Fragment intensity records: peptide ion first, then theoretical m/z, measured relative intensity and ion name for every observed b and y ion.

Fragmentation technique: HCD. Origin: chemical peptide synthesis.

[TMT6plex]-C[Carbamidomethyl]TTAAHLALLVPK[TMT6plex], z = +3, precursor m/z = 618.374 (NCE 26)
376.28[70] [y(1)]
436.22[390] [b(6) 2+]
473.33[999] [y(2)]
492.76[350] [b(7) 2+]
528.28[819] [b(8) 2+]
572.40[270] [y(3)]
584.82[869] [b(9) 2+]
641.36[619] [b(10) 2+]
663.33[10] [b(4)]
685.48[190] [y(4)]
690.90[310] [b(11) 2+]
734.37[120] [b(5)]
798.57[110] [y(5)]
869.60[120] [y(6)]
871.43[30] [b(6)]
982.69[20] [y(7)]

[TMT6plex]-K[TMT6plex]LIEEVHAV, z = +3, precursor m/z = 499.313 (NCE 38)
118.09[20] [y(1)]
189.12[40] [y(2)]
294.22[20] [b(1) 2+]
326.18[40] [y(3)]
350.76[30] [b(2) 2+]
407.30[50] [b(3) 2+]
471.82[160] [b(4) 2+]
536.34[999] [b(5) 2+]
585.88[539] [b(6) 2+]
654.41[10] [b(7) 2+]
1071.68[40] [b(5)]
1170.75[10] [b(6)]

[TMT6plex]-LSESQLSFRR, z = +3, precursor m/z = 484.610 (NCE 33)
175.12[634] [y(1)]
239.65[32] [y(3) 2+]
283.16[95] [y(4) 2+]
339.71[159] [y(5) 2+]
343.25[159] [b(1)]
403.74[111] [y(6) 2+]
430.29[190] [b(2)]
447.25[904] [y(7) 2+]
478.29[127] [y(3)]
511.77[63] [y(8) 2+]
555.29[333] [y(9) 2+]
559.33[999] [b(3)]
565.32[301] [y(4)]
639.36[539] [b(9) 2+]
646.36[444] [b(4)]
678.40[143] [y(5)]
774.42[587] [b(5)]
887.50[48] [b(6)]

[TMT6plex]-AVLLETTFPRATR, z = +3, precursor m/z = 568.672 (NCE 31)
175.12[330] [y(1)]
300.68[100] [y(5) 2+]
301.21[140] [b(1)]
347.20[60] [y(3)]
374.22[70] [y(6) 2+]
400.28[180] [b(2)]
475.26[999] [y(8) 2+]
513.36[450] [b(3)]
539.79[50] [y(9) 2+]
596.33[50] [y(10) 2+]
600.36[90] [y(5)]
626.44[420] [b(4)]
652.87[170] [y(11) 2+]
679.41[50] [b(10) 2+]
702.40[210] [y(12) 2+]
755.49[649] [b(5)]
765.45[270] [b(12) 2+]
856.53[100] [b(6)]
957.58[100] [b(7)]
1078.56[50] [y(9)]

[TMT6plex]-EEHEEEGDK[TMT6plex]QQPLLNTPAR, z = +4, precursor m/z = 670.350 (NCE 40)
172.11[20] [y(3) 2+]
175.12[290] [y(1)]
246.16[30] [y(2)]
313.16[899] [b(3) 2+]
343.21[280] [y(3)]
359.21[270] [b(1)]
377.68[729] [b(4) 2+]
441.26[30] [y(8) 2+]
442.20[629] [b(5) 2+]
444.26[180] [y(4)]
488.26[999] [b(2)]
506.72[280] [b(6) 2+]
514.59[290] [b(9) 3+]
535.24[100] [b(7) 2+]
557.27[350] [b(10) 3+]
558.30[559] [y(5)]
592.75[200] [b(8) 2+]
599.33[10] [y(14) 3+]
599.96[170] [b(11) 3+]
625.31[669] [b(3)]
671.38[759] [y(6)]
747.95[120] [y(11) 2+]
754.36[180] [b(4)]
771.38[160] [b(9) 2+]
784.47[260] [y(7)]
833.98[90] [y(13) 2+]
835.41[210] [b(10) 2+]
881.52[899] [y(8)]
883.40[60] [b(5)]
898.50[100] [y(14) 2+]
899.44[190] [b(11) 2+]
947.96[10] [b(12) 2+]
963.02[60] [y(15) 2+]
1004.50[10] [b(13) 2+]
1009.58[70] [y(9)]
1012.44[50] [b(6)]
1027.54[50] [y(16) 2+]
1069.46[20] [b(7)]
1137.64[30] [y(10)]
1184.49[130] [b(8)]

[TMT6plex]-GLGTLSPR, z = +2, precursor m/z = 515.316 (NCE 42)
175.12[380] [y(1)]
272.17[350] [y(2)]
287.19[290] [b(1)]
359.20[110] [y(3)]
400.28[180] [b(2)]
457.30[260] [b(3)]
472.29[70] [y(4)]
558.34[999] [b(4)]
573.34[60] [y(5)]
630.36[150] [y(6)]
671.43[460] [b(5)]
743.44[90] [y(7)]
758.46[380] [b(6)]

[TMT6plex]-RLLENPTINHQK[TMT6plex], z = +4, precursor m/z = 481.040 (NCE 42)
193.64[80] [b(1) 2+]
250.18[20] [b(2) 2+]
306.72[50] [b(3) 2+]
321.20[160] [y(3) 2+]
371.24[300] [b(4) 2+]
376.28[999] [y(1)]
378.22[30] [y(4) 2+]
386.27[80] [b(1)]
428.27[969] [b(5) 2+]
434.76[10] [y(5) 2+]
473.28[70] [b(10) 3+]
485.29[20] [y(6) 2+]
499.36[20] [b(2)]
504.33[749] [y(2)]
527.32[659] [b(7) 2+]
533.81[30] [y(7) 2+]
583.86[110] [b(8) 2+]
612.44[30] [b(3)]
640.88[230] [b(9) 2+]
641.39[260] [y(3)]
709.41[10] [b(10) 2+]
741.48[100] [b(4)]
755.44[40] [y(4)]
855.52[180] [b(5)]
868.52[10] [y(5)]
1053.63[60] [b(7)]
1166.71[10] [b(8)]
1280.75[20] [b(9)]

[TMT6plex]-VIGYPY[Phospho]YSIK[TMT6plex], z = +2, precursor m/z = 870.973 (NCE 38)
329.24[999] [b(1)]
376.28[689] [y(1)]
442.32[480] [b(2)]
489.36[200] [y(2)]
499.34[679] [b(3)]
540.27[210] [y(6) 2+]
576.39[280] [y(3)]
621.80[30] [y(7) 2+]
662.41[709] [b(4)]
739.46[170] [y(4)]
759.46[10] [b(5)]
982.48[50] [y(5)]
1002.49[50] [b(6)]
1079.54[629] [y(6)]
1165.55[30] [b(7)]
1242.60[100] [y(7)]
1252.59[20] [b(8)]
1299.62[190] [y(8)]
1365.67[20] [b(9)]
1412.71[130] [y(9)]

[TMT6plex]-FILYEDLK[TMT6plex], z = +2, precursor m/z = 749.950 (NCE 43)
376.28[220] [y(1)]
377.24[999] [b(1)]
489.36[350] [y(2)]
490.32[519] [b(2)]
603.41[270] [b(3)]
604.39[120] [y(3)]
733.43[60] [y(4)]
766.47[70] [b(4)]
895.51[40] [b(5)]
896.49[80] [y(5)]
1009.58[50] [y(6)]
1010.54[110] [b(6)]
1122.66[20] [y(7)]

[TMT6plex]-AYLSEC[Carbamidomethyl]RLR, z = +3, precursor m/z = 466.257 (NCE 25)
175.12[160] [y(1)]
222.66[10] [y(3) 2+]
288.20[40] [y(2)]
301.21[30] [b(1)]
302.67[999] [y(4) 2+]
367.19[10] [y(5) 2+]
410.71[10] [y(6) 2+]
464.27[130] [b(2)]
548.78[30] [y(8) 2+]
555.28[110] [b(7) 2+]
611.83[110] [b(8) 2+]
664.39[50] [b(4)]
793.43[240] [b(5)]

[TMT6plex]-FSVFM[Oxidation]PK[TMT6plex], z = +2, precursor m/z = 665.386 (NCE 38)
376.28[140] [y(1)]
377.24[390] [b(1)]
464.27[450] [b(2)]
473.33[999] [y(2)]
563.34[460] [b(3)]
620.36[60] [y(3)]
710.41[390] [b(4)]
767.43[70] [y(4)]
857.44[70] [b(5)]
866.50[20] [y(5)]
953.53[30] [y(6)]

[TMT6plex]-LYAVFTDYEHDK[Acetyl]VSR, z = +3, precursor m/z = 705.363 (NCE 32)
175.12[100] [y(1)]
262.15[100] [y(2)]
343.25[140] [b(1)]
361.22[110] [y(3)]
392.21[699] [y(6) 2+]
506.32[110] [b(2)]
531.32[310] [y(4)]
538.26[340] [y(8) 2+]
577.35[519] [b(3)]
595.78[100] [y(9) 2+]
646.35[430] [y(5)]
676.42[999] [b(4)]
719.83[80] [y(11) 2+]
734.87[70] [b(10) 2+]
783.41[619] [y(6)]
792.38[120] [b(11) 2+]
823.49[290] [b(5)]
877.44[60] [b(12) 2+]
912.45[290] [y(7)]
1039.57[549] [b(7)]
1075.52[210] [y(8)]
1190.54[180] [y(9)]
1202.63[60] [b(8)]
1291.59[110] [y(10)]
1331.67[70] [b(9)]
1438.66[50] [y(11)]

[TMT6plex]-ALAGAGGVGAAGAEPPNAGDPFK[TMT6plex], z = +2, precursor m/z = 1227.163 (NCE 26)
301.21[30] [b(1)]
376.28[100] [y(1)]
414.29[60] [b(2)]
485.33[80] [b(3)]
542.35[30] [b(4)]
613.39[100] [b(5)]
620.40[999] [y(3)]
670.41[50] [b(6)]
727.43[50] [b(7)]
735.42[30] [y(4)]
792.45[70] [y(5)]
826.50[170] [b(8)]
863.48[30] [y(6)]
883.52[50] [b(9)]
954.56[100] [b(10)]
977.53[10] [y(7)]
985.00[10] [y(20) 2+]
1020.52[10] [y(21) 2+]
1025.59[120] [b(11)]
1074.58[30] [y(8)]
1077.06[10] [y(22) 2+]
1082.62[30] [b(12)]
1153.65[100] [b(13)]
1171.63[519] [y(9)]
1282.70[490] [b(14)]
1300.67[40] [y(10)]
1371.71[20] [y(11)]
1379.75[10] [b(15)]
1428.73[50] [y(12)]
1499.77[30] [y(13)]
1590.84[10] [b(17)]
1627.83[40] [y(15)]
1661.88[20] [b(18)]
1833.93[100] [b(20)]